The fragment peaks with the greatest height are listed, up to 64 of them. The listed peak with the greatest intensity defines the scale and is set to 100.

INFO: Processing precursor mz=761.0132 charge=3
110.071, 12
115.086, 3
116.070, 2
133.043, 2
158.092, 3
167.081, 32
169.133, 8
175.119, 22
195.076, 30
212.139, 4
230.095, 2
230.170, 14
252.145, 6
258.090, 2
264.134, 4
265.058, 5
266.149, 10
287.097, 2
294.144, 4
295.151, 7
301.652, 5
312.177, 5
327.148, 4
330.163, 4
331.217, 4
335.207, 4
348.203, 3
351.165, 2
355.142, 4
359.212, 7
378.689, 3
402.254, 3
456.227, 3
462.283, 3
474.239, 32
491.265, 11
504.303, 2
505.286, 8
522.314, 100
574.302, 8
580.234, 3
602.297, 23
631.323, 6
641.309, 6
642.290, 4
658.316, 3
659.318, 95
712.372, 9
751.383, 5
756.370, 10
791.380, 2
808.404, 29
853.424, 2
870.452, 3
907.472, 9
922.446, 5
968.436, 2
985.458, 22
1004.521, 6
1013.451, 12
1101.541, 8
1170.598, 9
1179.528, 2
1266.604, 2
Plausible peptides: {"[TMT6plex]-EDQGPPC[Carbamidomethyl]PS[Phospho]PVGGGDPLHR": "99%"}
Mods: a TMT 6/10/11-plex tag on the N-terminus, carbamidomethylation on C7 and phosphorylation on S9
Elemental formula: C90[13C]4H147N27[15N]O34PS
Calculated monoisotopic mass: 2280.0197 Da
Bond coverage: 14 of 18
Taxon: Homo sapiens
Residues whose order the peaks leave open: P8-S9, G13-D15, P16-L17
Ion assignments:
Imm-H 110.071
Imm-C(cam) 133.043
y_1-17 158.092
y_1 175.119
internal PC[Carbamidomethyl]-28 230.095
whole tag 230.170
internal PC[Carbamidomethyl] 258.090
internal PS[Phospho] 265.058
internal GGGD 287.097
y_2-17 295.151
y_2 312.177
a_1 331.217
internal PLH 348.203
internal PPC[Carbamidomethyl] 355.142
b_1 359.212
b_2-18 456.227
b_2 474.239
y_4-18 504.303
y_4-17 505.286
y_4 522.314
a_3 574.302
b_3 602.297
a_4 631.323
b_4-18 641.309
b_4-17 642.290
b_4 659.318
y_7 751.383
b_5 756.370
y_8-17 791.380
y_8 808.404
b_6 853.424
y_9 907.472
a_7 985.458
y_10 1004.521
b_7 1013.451
y_12-98 1170.598
b_9-98 1179.528

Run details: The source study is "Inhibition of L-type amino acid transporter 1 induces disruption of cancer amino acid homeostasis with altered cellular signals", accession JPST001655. Organism: Homo sapiens. Experimental condition: material: biliary tract cancer cells; strain: KKU-100; time: 30 min; extract: Fe(III)-IMAC phosphopeptide enrichment. Proteins were digested with trypsin. Acquisition instrument: Q Exactive.